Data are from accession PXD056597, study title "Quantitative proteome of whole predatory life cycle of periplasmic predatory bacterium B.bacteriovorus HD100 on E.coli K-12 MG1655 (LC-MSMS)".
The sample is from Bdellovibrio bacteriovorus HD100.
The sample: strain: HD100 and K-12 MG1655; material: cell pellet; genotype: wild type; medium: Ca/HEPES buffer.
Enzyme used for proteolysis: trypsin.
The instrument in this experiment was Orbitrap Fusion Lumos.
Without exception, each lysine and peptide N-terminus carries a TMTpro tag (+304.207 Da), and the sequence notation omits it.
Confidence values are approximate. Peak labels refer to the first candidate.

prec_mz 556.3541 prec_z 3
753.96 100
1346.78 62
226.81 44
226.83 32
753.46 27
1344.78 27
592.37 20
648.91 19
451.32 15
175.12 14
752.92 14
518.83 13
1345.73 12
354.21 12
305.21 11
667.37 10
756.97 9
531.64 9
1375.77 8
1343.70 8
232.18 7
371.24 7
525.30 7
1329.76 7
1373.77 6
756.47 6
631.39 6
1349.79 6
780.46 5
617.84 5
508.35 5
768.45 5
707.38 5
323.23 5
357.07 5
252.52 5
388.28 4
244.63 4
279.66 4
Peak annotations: 592.37: b5++ | 648.91: b6++ | 175.12: y1 | 518.83: b4++ | 354.21: y3-NH3 | 305.21: tag ion | 371.24: y3 | 631.39: y5
Putative peptide: GKIEFLPVR
Match probability: 0.95
Modifications: only the fixed ones
Chemical formula: C66[13C]14H133N15[15N]4O18
Theoretical neutral mass: 1666.0427 Da
Error: -1.3 ppm
Protein match: MepA protein (mepA, Q6MP34)
Neutral mass: 1666.040 Da
Residues the ladder does not order: G1-E4, P7-V8